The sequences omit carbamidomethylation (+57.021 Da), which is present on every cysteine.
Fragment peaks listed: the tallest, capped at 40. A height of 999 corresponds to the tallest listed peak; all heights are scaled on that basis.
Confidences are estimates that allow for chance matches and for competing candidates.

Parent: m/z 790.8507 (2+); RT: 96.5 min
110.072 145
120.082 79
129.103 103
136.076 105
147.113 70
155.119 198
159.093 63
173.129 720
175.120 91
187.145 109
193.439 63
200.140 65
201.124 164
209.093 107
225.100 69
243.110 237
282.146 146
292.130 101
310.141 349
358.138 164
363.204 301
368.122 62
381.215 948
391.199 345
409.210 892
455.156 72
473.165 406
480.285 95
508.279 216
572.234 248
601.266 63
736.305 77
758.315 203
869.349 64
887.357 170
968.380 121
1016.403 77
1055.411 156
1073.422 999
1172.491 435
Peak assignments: 243.11: y2 | 358.14: y3 | 473.17: y4 | 572.23: y5 | 758.32: y6 | 887.36: y7 | 1016.40: y8 | 1073.42: y9 | 1172.49: y10 | 209.09: b2 | 310.14: b3 | 409.21: b4 | 508.28: b5 | 225.10: y2-18 | 455.16: y4-18 | 869.35: y7-18 | 1055.41: y9-18 | 292.13: b3-18 | 391.20: b4-18 | 282.15: a3 | 381.22: a4 | 480.29: a5 | 173.13: int(TV-28) | 201.12: int(TV) | 368.12: int(DDH) | 110.07: immonium H | 159.09: immonium W
Best candidate: (pyro)-QPTVVGEEWVDDHS (confidence 99%)
Modifications: cyclisation to pyroglutamate on the N-terminus
Calculated monoisotopic mass: 1579.6791 Da
Precursor error: +4.9 ppm
Matched intensity: 84%
Protein: Cornulin (CRNN, Q9UBG3)
Location: 434-447
Precursor neutral mass: 1579.687 Da
Order taken from the database: Q1-P2, H13-S14

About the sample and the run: The biological source of the sample is Homo sapiens. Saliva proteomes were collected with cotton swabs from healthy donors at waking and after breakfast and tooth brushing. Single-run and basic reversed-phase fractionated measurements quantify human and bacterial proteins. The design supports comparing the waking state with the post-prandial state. Conditions of this sample: material: saliva; clinical group: healthy; fraction: 3. Ions fragmented via HCD.